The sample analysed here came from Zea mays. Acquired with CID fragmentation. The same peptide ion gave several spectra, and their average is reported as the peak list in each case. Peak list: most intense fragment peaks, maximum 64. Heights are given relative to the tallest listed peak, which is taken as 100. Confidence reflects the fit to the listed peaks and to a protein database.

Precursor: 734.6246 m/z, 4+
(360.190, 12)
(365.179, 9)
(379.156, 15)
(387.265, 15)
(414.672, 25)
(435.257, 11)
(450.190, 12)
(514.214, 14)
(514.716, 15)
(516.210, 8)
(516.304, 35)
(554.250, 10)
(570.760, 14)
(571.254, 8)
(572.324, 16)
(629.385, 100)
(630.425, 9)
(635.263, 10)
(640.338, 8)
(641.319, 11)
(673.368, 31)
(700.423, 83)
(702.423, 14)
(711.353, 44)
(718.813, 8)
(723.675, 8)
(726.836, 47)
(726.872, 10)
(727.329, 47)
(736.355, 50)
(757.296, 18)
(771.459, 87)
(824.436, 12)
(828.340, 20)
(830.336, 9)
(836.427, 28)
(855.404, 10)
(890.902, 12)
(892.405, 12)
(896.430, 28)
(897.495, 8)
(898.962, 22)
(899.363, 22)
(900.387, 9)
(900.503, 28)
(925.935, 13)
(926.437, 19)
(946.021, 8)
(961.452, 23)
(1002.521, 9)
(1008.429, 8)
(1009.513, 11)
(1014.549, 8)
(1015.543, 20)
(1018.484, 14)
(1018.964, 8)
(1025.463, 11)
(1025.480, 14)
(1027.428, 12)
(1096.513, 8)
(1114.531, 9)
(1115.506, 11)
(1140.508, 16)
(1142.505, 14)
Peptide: GVHAM[Oxidation]GGMAAQIPIKDDAAANEAALELVR
Confidence: 60%
Alternative assignments: GVHAMGGM[Oxidation]AAQIPIKDDAAANEAALELVR (35%)
Too few site-determining ions to place the modification firmly.
Protein: Malate synthase, glyoxysomal (LIP, P49081) | Protein positions: 333-361 | Protein's organism: Zea mays
Fragment annotation under the best match: y3+ 387.265 | y4+ 516.304 | y5+ 629.385 | y6+ 700.423 | y7+ 771.459 | y8+ 900.503 | y9+ 1014.549 | b4+ 365.179 | b8+ 757.296 | b8++ 379.156 | b9+ 828.340 | b9++ 414.672 | b10+ 899.363 | b10++ 450.190 | b11+ 1027.428 | b11++ 514.214 | b12+ 1140.508 | b12++ 570.760 | b19++ 925.935 | b20++ 961.452 | b20+++ 641.319 | b21++ 1018.484 | y18-H2O++ 946.021 | b11++ M+1 514.716 | b12++ M+1 571.254 | b19++ M+1 926.437